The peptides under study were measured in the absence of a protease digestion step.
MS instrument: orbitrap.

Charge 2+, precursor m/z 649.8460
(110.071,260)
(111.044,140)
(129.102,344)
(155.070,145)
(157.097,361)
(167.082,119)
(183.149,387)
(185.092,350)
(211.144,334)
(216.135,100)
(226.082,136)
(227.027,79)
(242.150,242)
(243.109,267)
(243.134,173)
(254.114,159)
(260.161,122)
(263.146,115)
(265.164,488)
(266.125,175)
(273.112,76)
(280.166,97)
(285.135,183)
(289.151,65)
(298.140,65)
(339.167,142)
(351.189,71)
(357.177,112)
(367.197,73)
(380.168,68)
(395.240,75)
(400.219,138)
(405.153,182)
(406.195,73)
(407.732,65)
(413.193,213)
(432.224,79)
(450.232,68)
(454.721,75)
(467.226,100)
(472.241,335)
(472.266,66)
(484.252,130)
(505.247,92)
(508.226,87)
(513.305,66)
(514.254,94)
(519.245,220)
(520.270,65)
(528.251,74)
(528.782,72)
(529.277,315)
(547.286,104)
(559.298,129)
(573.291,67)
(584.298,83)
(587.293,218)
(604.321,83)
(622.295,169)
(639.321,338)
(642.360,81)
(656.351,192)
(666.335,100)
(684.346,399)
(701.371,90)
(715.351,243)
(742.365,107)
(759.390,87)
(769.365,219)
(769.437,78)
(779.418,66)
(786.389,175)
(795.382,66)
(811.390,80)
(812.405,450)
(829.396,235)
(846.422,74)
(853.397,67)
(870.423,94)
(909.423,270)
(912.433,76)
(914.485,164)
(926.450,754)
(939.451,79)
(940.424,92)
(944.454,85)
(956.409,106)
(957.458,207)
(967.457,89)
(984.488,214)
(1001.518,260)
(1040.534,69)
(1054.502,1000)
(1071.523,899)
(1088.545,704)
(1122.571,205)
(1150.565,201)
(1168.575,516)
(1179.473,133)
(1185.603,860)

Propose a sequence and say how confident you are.
LPSSKFHQNQL
ID confidence: confident

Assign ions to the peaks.
260.161: y2
639.321: y5
786.389: y6
914.485: y7
1001.518: y8
1088.545: y9
1185.603: y10
211.144: b2
513.305: b5
520.270: b9++
584.298: b10++
242.150: y2-H2O
243.134: y2-NH3
357.177: y3-NH3
484.252: y4-H2O
622.295: y5-NH3
769.365: y6-NH3
984.488: y8-NH3
1071.523: y9-NH3
1168.575: y10-NH3
280.166: b3-H2O
367.197: b4-H2O
642.360: b6-H2O
779.418: b7-H2O
1150.565: b10-NH3
183.149: a2
380.168: HQN internal
400.219: PSSK internal
413.193: FHQ internal
450.232: SSKF internal
508.226: HQNQ internal
547.286: PSSKF internal
684.346: PSSKFH internal
110.071: immonium H